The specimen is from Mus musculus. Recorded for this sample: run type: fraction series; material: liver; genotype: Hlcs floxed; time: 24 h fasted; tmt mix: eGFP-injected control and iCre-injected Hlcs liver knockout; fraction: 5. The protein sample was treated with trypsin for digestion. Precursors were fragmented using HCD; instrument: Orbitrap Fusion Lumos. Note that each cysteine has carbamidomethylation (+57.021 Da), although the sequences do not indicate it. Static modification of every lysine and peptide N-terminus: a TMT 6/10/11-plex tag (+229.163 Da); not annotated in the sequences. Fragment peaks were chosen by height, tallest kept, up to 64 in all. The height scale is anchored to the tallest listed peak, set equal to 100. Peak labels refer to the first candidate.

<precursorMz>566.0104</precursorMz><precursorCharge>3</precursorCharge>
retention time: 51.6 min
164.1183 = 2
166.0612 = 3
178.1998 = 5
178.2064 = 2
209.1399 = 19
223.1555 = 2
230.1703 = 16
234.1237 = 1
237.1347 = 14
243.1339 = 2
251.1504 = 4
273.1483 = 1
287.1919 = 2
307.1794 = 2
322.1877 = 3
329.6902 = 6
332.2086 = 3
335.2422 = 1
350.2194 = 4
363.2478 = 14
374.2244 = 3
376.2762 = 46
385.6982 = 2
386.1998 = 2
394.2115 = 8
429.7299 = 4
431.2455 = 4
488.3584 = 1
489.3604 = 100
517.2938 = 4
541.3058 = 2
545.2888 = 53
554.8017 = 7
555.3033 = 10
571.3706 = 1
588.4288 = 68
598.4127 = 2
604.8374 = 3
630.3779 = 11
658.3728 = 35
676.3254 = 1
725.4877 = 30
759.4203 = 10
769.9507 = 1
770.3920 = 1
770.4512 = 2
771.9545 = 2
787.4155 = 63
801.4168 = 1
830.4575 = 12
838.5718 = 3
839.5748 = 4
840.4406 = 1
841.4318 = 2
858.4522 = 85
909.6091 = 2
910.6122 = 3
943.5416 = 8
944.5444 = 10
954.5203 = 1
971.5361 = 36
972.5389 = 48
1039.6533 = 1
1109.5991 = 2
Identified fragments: 209.1399 is HV-CO internal | 223.1555 is IH-CO internal | 230.1703 is cleaved tag | 237.1347 is HV internal | 243.1339 is LE internal | 251.1504 is IH internal | 287.1919 is b_1 | 322.1877 is AIH internal | 350.2194 is IHV internal | 363.2478 is y_4²⁺ | 374.2244 is b_2 | 376.2762 is y_1 | 431.2455 is b_3 | 489.3604 is y_2 | 517.2938 is a_4 | 545.2888 is b_4 | 554.8017 is b_9²⁺ | 588.4288 is y_3 | 630.3779 is a_5 | 658.3728 is b_5 | 725.4877 is y_4 | 759.4203 is a_6 | 770.3920 is b_6-NH3 | 787.4155 is b_6 | 830.4575 is a_7 | 838.5718 is y_5 | 840.4406 is b_7-H2O | 841.4318 is b_7-NH3 | 858.4522 is b_7 | 909.6091 is y_6 | 943.5416 is a_8 | 944.5444 is a_8+i | 971.5361 is b_8
Sequence: GSGNLEAIHVIK (0.99)
Mods: only the fixed ones; Formula: C70[13C]8H132N18[15N]2O21; Mass error: +0.5 ppm; Backbone bonds with an ion: 11 of 11; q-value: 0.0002; Observed mass: 1695.009 Da; Order taken from the database: none